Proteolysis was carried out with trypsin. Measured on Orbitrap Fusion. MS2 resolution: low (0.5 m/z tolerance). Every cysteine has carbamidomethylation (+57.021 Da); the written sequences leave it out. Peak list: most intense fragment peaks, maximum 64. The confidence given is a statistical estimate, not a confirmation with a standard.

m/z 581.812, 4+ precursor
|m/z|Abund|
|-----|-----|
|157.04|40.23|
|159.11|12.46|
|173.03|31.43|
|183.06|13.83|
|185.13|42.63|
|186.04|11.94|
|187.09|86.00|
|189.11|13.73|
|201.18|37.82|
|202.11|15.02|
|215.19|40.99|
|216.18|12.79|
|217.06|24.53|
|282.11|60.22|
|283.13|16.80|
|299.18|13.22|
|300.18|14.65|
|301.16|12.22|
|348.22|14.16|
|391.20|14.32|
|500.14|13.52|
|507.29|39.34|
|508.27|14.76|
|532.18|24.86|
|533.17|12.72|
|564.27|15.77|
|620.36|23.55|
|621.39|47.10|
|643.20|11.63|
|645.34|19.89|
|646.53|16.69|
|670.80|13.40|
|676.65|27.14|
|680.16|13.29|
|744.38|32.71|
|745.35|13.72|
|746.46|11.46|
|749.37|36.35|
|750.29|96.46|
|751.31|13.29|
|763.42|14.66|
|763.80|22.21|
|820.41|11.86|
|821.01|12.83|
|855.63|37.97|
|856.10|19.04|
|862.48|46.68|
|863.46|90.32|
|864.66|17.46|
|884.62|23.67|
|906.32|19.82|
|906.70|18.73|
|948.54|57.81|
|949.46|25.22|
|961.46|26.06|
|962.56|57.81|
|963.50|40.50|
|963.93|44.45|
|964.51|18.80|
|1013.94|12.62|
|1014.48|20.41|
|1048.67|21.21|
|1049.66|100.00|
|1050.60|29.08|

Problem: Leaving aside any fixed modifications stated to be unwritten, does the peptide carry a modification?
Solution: Nope.

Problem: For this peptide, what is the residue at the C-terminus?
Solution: Arginine, i.e. R.

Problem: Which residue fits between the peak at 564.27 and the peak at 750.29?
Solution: The difference is 186.02, which corresponds to tryptophan (W), residue mass 186.08.

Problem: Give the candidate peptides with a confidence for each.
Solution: {"ALLTDTALENFKEKWELFR": "99%"}

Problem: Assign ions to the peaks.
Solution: y4 at 564.27, y5 at 750.29, y11++ at 763.80, y12++ at 820.41, y13++ at 855.63, y14++ at 906.32, y15++ at 963.93, y16++ at 1013.94, y16+++ at 676.65, b2 at 185.13, a2 or y1-H2O at 157.04, imm W at 159.11, y5 isotope at 751.31